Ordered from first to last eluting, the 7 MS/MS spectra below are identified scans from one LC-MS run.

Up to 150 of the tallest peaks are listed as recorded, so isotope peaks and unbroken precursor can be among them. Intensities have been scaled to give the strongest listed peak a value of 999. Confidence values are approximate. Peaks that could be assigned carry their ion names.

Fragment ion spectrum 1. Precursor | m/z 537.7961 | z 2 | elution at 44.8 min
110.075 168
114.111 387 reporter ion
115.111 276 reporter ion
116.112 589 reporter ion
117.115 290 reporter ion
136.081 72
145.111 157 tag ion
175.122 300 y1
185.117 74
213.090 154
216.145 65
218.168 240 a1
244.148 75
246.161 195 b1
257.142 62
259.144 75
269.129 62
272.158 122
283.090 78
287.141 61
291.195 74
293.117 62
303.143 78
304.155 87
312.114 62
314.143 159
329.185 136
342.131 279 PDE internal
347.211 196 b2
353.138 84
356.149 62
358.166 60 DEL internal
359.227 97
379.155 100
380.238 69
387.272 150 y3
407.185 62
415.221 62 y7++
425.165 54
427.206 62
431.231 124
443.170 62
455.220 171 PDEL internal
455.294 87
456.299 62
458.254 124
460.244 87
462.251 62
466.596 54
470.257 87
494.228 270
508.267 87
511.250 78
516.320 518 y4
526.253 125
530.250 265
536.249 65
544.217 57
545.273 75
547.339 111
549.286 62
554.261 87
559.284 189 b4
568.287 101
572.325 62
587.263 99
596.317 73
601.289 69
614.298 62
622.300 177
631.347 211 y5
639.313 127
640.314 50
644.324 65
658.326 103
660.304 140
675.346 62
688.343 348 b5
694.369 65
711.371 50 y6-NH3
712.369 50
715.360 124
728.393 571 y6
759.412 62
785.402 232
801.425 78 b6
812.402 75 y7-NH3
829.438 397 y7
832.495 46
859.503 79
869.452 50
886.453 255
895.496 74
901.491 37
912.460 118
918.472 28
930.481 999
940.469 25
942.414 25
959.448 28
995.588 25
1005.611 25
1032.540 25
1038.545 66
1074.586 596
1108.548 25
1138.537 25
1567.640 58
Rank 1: (itraq4)-TTPDELVR
Probability correct: 99%
Monoisotopic mass: 1073.5839 Da
Precursor mass error: -5.8 ppm
Explained intensity: 40%
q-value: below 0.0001
Protein: NAD(P)/FAD-dependent oxidoreductase (DN052_09350, A0A2W1K2S0)

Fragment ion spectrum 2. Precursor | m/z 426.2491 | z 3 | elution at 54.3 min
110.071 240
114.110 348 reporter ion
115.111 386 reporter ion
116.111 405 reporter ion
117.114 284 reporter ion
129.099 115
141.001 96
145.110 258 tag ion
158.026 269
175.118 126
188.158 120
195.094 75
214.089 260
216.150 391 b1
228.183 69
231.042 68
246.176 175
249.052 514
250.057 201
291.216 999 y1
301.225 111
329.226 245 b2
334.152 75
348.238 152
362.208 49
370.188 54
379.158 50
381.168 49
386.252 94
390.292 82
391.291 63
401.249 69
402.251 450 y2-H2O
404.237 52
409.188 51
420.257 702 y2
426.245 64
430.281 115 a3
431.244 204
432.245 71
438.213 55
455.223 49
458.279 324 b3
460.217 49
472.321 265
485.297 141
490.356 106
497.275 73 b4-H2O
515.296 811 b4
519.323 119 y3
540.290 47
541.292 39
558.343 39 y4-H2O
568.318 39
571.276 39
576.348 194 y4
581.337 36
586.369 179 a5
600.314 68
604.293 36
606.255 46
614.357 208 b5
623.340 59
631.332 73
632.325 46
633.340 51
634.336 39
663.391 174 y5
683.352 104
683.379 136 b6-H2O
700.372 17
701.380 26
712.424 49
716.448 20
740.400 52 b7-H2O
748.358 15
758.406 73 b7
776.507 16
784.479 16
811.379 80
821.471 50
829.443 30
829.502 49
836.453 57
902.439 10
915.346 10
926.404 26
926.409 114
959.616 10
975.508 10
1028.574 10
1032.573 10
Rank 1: (itraq4)-ALEGVSGVEK(itraq4)
Probability correct: 99%
Monoisotopic mass: 1275.7278 Da
Precursor mass error: -1.8 ppm
Explained intensity: 55%
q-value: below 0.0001
Protein: Heavy metal-binding protein, putative (AFE_2448, B7J6Y6)

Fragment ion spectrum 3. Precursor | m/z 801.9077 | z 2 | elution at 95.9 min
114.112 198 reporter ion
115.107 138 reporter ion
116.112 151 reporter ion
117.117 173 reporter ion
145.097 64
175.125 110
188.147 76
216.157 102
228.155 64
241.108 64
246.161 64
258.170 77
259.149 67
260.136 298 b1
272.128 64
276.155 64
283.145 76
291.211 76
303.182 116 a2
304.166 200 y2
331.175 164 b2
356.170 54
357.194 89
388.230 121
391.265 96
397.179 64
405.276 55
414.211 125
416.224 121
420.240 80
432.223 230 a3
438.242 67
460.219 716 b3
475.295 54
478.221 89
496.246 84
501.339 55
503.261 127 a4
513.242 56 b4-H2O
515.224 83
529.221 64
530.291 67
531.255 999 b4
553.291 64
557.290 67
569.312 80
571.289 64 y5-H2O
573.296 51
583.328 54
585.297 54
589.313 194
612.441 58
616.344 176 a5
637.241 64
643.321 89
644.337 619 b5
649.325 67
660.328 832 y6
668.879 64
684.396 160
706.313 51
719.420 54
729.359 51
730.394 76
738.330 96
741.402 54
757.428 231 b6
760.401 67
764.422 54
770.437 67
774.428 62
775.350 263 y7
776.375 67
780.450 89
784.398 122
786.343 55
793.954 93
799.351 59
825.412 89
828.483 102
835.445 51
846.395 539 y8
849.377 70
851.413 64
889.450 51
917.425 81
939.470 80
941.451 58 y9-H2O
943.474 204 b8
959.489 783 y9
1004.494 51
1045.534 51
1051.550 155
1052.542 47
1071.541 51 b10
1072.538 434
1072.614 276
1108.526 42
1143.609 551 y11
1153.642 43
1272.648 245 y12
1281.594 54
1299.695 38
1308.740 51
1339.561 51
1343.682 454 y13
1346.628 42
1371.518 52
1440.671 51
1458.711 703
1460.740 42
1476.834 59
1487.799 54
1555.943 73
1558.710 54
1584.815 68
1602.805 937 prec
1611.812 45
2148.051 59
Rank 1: (itraq4)-DAEALLADAGVEER
Probability correct: 99%
Monoisotopic mass: 1601.8019 Da
Precursor mass error: -0.6 ppm
Explained intensity: 55%
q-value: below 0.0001
Protein: Elongation factor Ts (tsf, B5EQP9)

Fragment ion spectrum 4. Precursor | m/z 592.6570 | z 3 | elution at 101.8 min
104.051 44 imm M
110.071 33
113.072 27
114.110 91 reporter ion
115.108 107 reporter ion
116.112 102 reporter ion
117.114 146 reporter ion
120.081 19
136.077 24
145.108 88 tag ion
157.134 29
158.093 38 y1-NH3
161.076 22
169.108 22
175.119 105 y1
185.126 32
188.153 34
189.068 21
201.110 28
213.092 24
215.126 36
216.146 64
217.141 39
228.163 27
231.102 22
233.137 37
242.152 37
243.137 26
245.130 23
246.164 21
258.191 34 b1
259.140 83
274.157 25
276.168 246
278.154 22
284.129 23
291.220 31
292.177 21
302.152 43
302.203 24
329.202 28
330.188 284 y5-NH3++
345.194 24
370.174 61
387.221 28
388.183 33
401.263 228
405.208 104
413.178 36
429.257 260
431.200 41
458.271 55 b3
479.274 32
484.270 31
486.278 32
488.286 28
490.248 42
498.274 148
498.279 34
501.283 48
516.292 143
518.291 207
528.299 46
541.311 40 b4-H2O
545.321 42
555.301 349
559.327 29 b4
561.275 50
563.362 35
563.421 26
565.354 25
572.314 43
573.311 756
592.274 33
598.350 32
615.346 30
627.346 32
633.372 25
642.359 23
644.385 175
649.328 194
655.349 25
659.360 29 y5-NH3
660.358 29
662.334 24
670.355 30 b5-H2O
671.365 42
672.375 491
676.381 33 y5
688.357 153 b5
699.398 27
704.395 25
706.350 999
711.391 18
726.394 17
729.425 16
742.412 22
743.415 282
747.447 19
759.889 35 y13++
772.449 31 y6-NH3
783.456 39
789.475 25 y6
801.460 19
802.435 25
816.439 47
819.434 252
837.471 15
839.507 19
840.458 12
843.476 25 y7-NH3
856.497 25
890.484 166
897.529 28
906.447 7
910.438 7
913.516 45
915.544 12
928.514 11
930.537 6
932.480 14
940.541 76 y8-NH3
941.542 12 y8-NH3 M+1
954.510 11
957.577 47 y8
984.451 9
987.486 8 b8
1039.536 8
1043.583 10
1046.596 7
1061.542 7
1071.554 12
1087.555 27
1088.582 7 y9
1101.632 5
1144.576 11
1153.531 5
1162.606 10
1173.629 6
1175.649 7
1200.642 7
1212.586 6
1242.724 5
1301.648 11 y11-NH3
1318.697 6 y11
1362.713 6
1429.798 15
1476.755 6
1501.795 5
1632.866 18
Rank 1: (itraq4)-IAETEMPALMTIRR
Probability correct: 90%
Monoisotopic mass: 1774.9555 Da
Precursor mass error: -3.6 ppm
Explained intensity: 18%
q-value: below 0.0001
Protein: Adenosylhomocysteinase (ahcY, A0A2W1K676)

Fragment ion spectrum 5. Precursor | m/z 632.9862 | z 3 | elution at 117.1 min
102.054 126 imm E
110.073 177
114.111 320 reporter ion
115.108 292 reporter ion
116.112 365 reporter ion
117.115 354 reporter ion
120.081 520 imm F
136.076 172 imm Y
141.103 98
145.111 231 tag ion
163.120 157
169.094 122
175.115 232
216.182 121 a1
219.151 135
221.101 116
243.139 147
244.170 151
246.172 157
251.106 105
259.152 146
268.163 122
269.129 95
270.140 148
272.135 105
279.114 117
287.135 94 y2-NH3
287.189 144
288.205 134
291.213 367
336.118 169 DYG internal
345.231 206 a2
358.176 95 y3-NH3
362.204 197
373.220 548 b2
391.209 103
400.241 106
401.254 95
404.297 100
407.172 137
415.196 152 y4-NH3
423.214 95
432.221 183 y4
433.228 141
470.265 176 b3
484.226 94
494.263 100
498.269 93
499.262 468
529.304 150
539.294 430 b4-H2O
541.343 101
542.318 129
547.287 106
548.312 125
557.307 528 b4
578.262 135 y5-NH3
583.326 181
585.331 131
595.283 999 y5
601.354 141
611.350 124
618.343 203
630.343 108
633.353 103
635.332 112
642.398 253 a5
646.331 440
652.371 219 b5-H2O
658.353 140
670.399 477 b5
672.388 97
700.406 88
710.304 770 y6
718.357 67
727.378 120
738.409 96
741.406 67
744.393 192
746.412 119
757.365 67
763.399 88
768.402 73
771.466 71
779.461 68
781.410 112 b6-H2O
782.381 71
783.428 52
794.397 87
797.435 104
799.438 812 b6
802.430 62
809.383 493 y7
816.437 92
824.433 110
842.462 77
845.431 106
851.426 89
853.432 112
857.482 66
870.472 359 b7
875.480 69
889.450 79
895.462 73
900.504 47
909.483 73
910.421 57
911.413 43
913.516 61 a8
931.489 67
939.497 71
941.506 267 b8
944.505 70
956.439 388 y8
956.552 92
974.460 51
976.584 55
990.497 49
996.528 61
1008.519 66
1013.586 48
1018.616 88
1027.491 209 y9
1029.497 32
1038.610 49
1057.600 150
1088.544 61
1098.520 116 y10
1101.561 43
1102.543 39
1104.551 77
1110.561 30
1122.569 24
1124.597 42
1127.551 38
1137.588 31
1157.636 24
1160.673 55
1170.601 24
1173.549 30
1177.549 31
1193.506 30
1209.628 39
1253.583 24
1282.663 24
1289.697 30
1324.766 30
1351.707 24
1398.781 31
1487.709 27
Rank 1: (itraq4)-VEPSLEAAFVDYGAER
Probability correct: 99%
Monoisotopic mass: 1895.9387 Da
Precursor mass error: -1.0 ppm
Explained intensity: 48%
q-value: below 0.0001

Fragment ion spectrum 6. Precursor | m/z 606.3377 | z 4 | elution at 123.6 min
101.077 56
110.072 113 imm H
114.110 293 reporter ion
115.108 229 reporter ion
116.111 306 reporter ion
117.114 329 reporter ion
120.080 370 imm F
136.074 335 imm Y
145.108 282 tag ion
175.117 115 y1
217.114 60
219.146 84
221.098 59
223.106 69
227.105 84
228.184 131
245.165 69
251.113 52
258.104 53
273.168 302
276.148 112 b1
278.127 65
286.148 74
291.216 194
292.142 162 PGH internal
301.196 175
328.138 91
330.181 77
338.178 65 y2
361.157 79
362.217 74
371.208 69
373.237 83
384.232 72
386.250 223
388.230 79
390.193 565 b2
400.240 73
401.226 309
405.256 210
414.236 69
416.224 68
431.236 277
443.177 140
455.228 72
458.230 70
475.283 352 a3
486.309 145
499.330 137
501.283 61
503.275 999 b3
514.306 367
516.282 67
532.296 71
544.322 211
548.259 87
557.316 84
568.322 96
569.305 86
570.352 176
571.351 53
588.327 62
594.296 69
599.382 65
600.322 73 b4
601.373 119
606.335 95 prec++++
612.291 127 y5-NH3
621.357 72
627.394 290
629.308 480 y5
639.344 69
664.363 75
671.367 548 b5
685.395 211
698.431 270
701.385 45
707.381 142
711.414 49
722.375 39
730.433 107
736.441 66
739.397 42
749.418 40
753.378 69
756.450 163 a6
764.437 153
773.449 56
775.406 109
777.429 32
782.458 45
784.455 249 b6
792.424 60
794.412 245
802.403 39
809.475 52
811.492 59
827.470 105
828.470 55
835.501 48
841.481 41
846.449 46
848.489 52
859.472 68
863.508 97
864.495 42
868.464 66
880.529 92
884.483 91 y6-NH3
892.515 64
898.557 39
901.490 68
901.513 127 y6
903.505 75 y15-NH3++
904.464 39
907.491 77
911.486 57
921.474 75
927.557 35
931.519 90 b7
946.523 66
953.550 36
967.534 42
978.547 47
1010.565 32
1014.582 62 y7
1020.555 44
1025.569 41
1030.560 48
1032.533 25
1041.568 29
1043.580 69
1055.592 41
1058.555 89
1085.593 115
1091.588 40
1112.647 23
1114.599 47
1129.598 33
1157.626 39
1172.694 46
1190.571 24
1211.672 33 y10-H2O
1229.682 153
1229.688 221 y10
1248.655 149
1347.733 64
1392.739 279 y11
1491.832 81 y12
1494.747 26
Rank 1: (itraq4)-MNIPAIFVYGGTIK(itraq4)PGHYR
Probability correct: 99%
Monoisotopic mass: 2421.3235 Da
Precursor mass error: -0.7 ppm
Explained intensity: 41%
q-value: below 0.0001
Protein: Dihydroxy-acid dehydratase (ilvD-1, B7JB12)

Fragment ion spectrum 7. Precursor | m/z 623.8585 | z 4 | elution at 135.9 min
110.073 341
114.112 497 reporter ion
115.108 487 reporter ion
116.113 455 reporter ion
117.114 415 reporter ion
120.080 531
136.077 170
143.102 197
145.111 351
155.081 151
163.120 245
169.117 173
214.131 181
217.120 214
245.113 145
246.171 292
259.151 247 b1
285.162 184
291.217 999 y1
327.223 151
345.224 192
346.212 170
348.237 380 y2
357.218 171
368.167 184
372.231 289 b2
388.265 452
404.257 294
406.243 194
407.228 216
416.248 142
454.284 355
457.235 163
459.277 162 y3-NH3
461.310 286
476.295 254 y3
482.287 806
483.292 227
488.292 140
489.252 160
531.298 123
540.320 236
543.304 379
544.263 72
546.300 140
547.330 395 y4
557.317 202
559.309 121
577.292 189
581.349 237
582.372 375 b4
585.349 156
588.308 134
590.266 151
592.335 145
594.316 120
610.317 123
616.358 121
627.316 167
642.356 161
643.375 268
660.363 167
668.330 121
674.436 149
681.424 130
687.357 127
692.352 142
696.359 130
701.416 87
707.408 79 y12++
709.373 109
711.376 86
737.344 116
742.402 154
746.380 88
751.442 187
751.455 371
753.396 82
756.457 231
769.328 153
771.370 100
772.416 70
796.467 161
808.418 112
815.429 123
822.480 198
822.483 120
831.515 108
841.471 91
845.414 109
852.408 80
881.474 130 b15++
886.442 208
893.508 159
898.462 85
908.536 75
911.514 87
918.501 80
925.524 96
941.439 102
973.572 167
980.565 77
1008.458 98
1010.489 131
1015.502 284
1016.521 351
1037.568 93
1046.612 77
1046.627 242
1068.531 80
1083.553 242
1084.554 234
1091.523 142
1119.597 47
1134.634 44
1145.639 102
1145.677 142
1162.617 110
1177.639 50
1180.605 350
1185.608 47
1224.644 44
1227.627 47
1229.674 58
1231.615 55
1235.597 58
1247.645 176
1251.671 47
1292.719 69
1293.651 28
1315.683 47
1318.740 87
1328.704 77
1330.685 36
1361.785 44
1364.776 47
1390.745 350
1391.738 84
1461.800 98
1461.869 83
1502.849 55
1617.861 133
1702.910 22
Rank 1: (itraq4)-NLPLPGDDLRVQALDAIAQGK(itraq4)
Probability correct: 90%
Monoisotopic mass: 2491.4002 Da
Precursor mass error: +1.9 ppm
Explained intensity: 20%
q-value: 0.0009

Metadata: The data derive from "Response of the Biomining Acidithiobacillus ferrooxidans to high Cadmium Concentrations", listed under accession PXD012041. In terms of species, the sample is from Acidithiobacillus ferrooxidans ATCC 53993. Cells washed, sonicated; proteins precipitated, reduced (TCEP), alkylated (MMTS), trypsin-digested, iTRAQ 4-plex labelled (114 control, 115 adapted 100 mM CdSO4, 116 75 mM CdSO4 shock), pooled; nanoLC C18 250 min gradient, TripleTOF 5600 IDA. Sample details: strain: ATCC 53993; material: cells; itraq mix: control (114), adapted to 100 mM CdSO4 (115), 60 min shock in 75 mM CdSO4 (116). The enzyme used for digestion was trypsin. The instrument in this experiment was TripleTOF 5600.